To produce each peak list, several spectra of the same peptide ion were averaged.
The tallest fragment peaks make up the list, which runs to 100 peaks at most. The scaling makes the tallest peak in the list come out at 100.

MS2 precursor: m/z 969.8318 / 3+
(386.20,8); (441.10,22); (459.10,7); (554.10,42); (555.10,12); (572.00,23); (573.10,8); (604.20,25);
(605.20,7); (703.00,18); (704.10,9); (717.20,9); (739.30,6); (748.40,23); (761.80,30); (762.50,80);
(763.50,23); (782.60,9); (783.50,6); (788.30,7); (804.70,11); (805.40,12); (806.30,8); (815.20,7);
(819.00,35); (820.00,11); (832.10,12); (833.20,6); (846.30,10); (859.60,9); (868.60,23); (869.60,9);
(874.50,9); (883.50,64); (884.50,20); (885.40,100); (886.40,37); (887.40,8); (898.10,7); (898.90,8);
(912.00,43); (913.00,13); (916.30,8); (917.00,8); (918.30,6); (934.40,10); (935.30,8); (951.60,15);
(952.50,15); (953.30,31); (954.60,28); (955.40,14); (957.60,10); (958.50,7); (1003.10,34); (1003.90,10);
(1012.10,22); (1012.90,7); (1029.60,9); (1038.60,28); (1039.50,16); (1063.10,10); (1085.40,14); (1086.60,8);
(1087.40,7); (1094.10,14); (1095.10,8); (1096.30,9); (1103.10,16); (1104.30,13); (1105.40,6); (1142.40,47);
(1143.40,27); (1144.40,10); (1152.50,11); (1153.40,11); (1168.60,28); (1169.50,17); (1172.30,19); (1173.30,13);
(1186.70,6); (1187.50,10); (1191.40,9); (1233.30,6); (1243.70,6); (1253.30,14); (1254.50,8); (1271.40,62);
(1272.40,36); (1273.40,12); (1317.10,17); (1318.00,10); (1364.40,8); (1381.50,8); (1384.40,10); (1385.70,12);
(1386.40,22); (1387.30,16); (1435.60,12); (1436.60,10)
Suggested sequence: Q(pyro)FLSLMEKPDVDHIEGLSPAISIEQK (confidence 99%)
Chemical formula: C130H207N31O42S | Monoisotopic mass: 2906.4736 Da | Explained intensity: 58% | Bonds covered: 14 of 25 | From protein: UvrABC system protein A (uvrA, P0A698) | Residues: 63-88 | Species: Escherichia coli | Residues the ladder does not order: Q1-S4, K8-D10, V11-D12, I14-E15, L17-S18, S22-E24, Q25-K26
Explained peaks:
mz,ion
441.10,b4-H2O+
459.10,b4+
554.10,b5-H2O+
555.10,b5-H2O+ M+1
572.00,b5+
573.10,b5+ M+1
604.20,y5+
605.20,y5+ M+1
703.00,b6+
704.10,b6+ M+1
717.20,y6+
761.80,y14++
762.50,b13++
788.30,y7+
815.20,b7-NH3+
819.00,y15++ or b14++
832.10,b7+
833.20,b7+ M+1
868.60,y16++
883.50,b15++
885.40,y8+
886.40,y8+ M+1
912.00,b16++
1012.10,b18++
1038.60,y19++
1085.40,y10+
1086.60,y10+ M+1
1103.10,y20++
1142.40,y11+
1143.40,y11+ M+1
1152.50,b21++
1168.60,y21++
1172.30,b10+
1173.30,b10+ M+1
1271.40,y12+ or b11+
1317.10,b24++
1384.40,y13+
1386.40,b12+
1387.30,b12+ M+1

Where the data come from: Sample species: Escherichia coli. Tandem mass spectra were obtained by CID. Expect fragment mass errors of up to 0.5 m/z.